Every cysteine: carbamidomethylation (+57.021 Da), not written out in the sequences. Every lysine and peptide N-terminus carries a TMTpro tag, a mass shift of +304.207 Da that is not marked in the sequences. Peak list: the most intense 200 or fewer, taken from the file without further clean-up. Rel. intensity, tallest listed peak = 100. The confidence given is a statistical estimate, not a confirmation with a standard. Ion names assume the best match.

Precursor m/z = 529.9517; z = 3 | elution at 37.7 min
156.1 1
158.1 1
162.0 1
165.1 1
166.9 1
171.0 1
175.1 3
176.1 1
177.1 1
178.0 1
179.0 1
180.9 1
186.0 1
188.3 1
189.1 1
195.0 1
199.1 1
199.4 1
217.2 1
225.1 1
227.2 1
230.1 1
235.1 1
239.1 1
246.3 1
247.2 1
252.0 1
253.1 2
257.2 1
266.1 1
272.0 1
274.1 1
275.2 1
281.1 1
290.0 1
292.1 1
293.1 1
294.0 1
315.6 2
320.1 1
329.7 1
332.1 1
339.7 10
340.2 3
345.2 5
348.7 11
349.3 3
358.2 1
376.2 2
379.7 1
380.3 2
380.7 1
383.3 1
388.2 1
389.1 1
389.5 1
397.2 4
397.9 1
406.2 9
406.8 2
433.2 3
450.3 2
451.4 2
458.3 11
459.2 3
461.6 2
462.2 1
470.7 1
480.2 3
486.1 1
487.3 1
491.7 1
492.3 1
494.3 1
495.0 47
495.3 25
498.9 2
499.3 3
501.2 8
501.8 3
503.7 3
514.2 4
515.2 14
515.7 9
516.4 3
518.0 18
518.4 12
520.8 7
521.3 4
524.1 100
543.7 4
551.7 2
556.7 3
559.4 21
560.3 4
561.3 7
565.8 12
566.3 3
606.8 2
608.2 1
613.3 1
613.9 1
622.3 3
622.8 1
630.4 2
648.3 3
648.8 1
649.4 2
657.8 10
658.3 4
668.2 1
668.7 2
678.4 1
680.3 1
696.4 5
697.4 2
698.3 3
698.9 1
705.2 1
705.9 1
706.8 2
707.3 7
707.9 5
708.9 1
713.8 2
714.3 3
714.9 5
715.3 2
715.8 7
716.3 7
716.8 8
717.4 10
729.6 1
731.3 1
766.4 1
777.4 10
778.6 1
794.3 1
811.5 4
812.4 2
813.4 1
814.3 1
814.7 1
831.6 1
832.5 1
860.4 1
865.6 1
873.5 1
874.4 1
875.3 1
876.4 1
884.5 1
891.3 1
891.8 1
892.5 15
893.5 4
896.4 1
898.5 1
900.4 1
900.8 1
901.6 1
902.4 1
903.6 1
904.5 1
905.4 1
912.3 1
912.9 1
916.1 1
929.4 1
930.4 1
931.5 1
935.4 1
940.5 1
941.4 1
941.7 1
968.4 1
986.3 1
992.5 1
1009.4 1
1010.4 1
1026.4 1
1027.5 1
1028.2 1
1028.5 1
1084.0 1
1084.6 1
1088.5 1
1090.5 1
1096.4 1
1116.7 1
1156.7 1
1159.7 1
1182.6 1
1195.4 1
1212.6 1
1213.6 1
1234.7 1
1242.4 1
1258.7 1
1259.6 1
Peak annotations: y(1) +R 175.1 | y(3) +AV 345.2 | y(4) +I 458.3 | y(5) +T 559.4 | y(6) +H 696.4 | y(6)++ 348.7 | y(7) +D 811.5 | y(7)++ 406.2 | b(1) +A 376.2 | b(2) +G 433.2 | b(3) +Q 561.3 | b(4) +S 648.3 | b(5) +E 777.4 | b(6) +D 892.5 | b(7)++ +H 515.2 | b(8)++ +T 565.8 | b(9)++ +I 622.3 | b(10)++ +A 657.8 | b(11)++ +V 707.3 | y(6)-H2O++ 339.7 | y(7)-H2O++ 397.2 | b(4)-H2O 630.4 | parent-H2O+++ 524.1 | y(4) isotope 459.2 | y(5) isotope 560.3 | y(6) isotope 697.4 | b(5) isotope 778.6 | y(7) isotope 812.4 | b(6) isotope 893.5
Peptide candidates:
1) AGQSEDHTIAVR, 99%
PTMs: only the fixed ones; Share of listed intensity explained: 48%; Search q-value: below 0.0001; Taxon: Streptomyces formicae

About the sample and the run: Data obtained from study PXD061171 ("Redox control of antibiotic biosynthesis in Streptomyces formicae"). Biological source: Streptomyces formicae. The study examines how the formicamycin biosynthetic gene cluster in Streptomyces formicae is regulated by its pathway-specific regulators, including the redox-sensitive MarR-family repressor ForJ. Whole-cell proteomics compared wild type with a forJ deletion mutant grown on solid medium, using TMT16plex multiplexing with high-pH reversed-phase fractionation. Experimental condition: material: whole-cell biomass; medium: SFM agar; time: 5 days growth. Protease for the digest: trypsin. Acquisition details: instrument Orbitrap Eclipse, fragmentation CID. The fragment scans are low resolution (about ±0.5 m/z).